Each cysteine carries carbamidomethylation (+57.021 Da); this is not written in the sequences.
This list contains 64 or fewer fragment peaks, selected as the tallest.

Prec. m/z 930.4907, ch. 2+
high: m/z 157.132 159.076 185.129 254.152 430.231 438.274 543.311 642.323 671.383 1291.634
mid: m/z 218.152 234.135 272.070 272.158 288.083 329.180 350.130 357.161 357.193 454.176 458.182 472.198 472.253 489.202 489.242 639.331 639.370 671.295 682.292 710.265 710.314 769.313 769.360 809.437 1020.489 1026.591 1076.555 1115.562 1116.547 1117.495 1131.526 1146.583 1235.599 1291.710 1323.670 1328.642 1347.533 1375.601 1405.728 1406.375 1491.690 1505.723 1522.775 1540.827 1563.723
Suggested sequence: AIIGTIGDVDAYQLPDAK
Confidence: 90%
Lower-ranked matches: nothing close
Modified residues: none
Molecular formula: C83H134N20O28
Share of listed intensity explained: 39%
Bond coverage: 8 of 17
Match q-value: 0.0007
Organism: Cicer arietinum
Peak assignments: [(430.23, "y4"), (185.13, "b2"), (157.13, "a2"), (438.27, "b5-18"), (1291.63, "y12"), (671.38, "y6"), (543.31, "y5"), (218.15, "y2"), (329.18, "internal-GTIG"), (1020.49, "y9"), (1505.72, "y14")]

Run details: This sample is of Cicer arietinum origin. Phenol extraction with methanolic ammonium acetate precipitation, TFE-based in-solution trypsin digestion, TiO2 phosphopeptide enrichment; LC-MS/MS on TripleTOF 6600. Recorded for this sample: material: seed; extract: TiO2 phosphopeptide enrichment. The protein sample was treated with trypsin for digestion. For these measurements the instrument was TripleTOF 6600.